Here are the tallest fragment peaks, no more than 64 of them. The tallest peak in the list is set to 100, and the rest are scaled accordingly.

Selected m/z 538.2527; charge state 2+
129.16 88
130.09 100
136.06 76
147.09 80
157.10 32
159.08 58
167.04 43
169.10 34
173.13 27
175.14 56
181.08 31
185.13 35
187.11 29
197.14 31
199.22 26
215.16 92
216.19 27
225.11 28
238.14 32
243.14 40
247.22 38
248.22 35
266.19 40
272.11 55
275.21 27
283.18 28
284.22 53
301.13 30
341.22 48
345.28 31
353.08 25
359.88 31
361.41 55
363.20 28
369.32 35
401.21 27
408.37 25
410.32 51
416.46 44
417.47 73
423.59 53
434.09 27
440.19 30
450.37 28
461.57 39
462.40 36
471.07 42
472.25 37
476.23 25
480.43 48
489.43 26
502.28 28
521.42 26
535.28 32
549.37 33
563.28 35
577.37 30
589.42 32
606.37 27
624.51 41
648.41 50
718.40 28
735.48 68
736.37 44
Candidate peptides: {"LEWS(ph)PVHK": "99%"}
Modifications: phosphorylation on S4
Formula: C47H71N12O15P
Monoisotopic mass: 1074.4899 Da
Precursor error: +0.8 ppm
Explained intensity: 28%
Bonds covered: 4 of 7
Protein match: V-type proton ATPase subunit H (Atp6v1h, Q8BVE3)
Residues: 364-371
Organism: Mus musculus
Measured neutral mass: 1074.491 Da
Residues the ladder does not order: L1-E2, W3-S4, P5-V6
What each peak is: 147.09 y(1), 284.22 y(2), 480.43 y(4), 243.14 b(2), 129.16 y(1)-H2O, 266.19 y(2)-H2O, 549.37 y(5)-H3PO4, 275.21 y(5)-H3PO4^2, 735.48 y(6)-H3PO4, 408.37 y(6)-H2O^2, 225.11 b(2)-H2O, 215.16 a(2), 401.21 a(3), 489.43 precursor-H3PO4^2, 159.08 immonium W

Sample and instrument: The sample was taken from Mus musculus. Note that the instrument was Orbitrap Fusion Lumos. Fragment tolerance: 0.5 m/z.